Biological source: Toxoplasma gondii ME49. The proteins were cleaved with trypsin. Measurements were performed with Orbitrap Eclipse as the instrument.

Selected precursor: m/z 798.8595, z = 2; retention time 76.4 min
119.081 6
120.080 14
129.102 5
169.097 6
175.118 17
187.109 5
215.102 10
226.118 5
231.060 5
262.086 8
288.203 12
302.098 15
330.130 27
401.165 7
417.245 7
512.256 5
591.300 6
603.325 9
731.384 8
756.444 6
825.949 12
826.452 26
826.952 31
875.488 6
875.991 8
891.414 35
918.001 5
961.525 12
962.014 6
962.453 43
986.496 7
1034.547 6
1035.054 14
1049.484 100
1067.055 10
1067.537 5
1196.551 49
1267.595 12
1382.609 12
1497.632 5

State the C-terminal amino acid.
R (arginine).

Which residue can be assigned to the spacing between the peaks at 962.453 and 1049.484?
The residue matching the gap of 87.031 is serine (S), residue mass 87.032.

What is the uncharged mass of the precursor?
The neutral mass is 1595.704 Da, from (m/z − 1.00728) × 2.

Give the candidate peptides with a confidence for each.
VDDAFSAC[Carbamidomethyl]QWEIR [0.99]

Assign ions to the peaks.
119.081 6 unknown
120.080 14 imm. F
129.102 5 unknown
169.097 6 unknown
175.118 17 y1
187.109 5 a2
215.102 10 b2
226.118 5 unknown
231.060 5 internal DD
262.086 8 unknown
288.203 12 y2
302.098 15 internal DDA
330.130 27 b3
401.165 7 b4
417.245 7 y3
512.256 5 unknown
591.300 6 unknown
603.325 9 y4
731.384 8 y5
756.444 6 unknown
825.949 12 unknown
826.452 26 unknown
826.952 31 unknown
875.488 6 unknown
875.991 8 unknown
891.414 35 y6
918.001 5 unknown
961.525 12 unknown
962.014 6 unknown
962.453 43 y7
986.496 7 unknown
1034.547 6 unknown
1035.054 14 unknown
1049.484 100 y8
1067.055 10 unknown
1067.537 5 unknown
1196.551 49 y9
1267.595 12 y10
1382.609 12 y11
1497.632 5 y12

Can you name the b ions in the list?
b2, b3 and b4.